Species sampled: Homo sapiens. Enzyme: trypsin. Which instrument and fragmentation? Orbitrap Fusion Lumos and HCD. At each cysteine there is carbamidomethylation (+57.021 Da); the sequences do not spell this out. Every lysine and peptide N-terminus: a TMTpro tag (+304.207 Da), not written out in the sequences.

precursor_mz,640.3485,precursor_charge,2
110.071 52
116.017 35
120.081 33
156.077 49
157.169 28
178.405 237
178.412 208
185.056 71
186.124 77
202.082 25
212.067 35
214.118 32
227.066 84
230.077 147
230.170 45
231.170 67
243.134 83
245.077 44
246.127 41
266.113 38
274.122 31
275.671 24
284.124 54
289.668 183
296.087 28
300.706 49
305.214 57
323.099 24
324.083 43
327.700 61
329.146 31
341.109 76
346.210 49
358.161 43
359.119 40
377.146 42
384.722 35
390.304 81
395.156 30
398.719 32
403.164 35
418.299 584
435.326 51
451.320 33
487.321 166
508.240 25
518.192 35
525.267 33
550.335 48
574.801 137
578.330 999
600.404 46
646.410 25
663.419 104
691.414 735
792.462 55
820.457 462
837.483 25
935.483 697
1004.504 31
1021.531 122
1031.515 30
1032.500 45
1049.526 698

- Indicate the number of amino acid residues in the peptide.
  8 residues long.

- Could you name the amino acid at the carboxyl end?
  The residue is leucine or isoleucine (L/I).

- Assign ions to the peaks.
  internal NV-CO 186.124
internal DN-CO 202.082
internal NV 214.118
internal ED-H2O 227.066
internal DN 230.077
y2 231.170
internal LE 243.134
internal ED 245.077
internal CL-CO 246.127
internal CL 274.122
whole tag 305.214
internal DNV 329.146
internal EDN-H2O 341.109
internal LED 358.161
internal EDN 359.119
a1 390.304
internal CLE 403.164
b1 418.299
internal CLED 518.192
a2 550.335
b2 578.330
a3 663.419
b3 691.414
a4 792.462
b4 820.457
b5 935.483
a6 1021.531
b6-H2O 1031.515
b6-NH3 1032.500
b6 1049.526

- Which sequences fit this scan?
  ICLEDNVL 0.99

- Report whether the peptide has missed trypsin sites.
  Missed cleavages: none.

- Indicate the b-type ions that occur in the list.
  b1, b2, b3, b4, b5 and b6.

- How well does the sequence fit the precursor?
  Since the calculated m/z is 640.3480, the error works out to +0.8 ppm.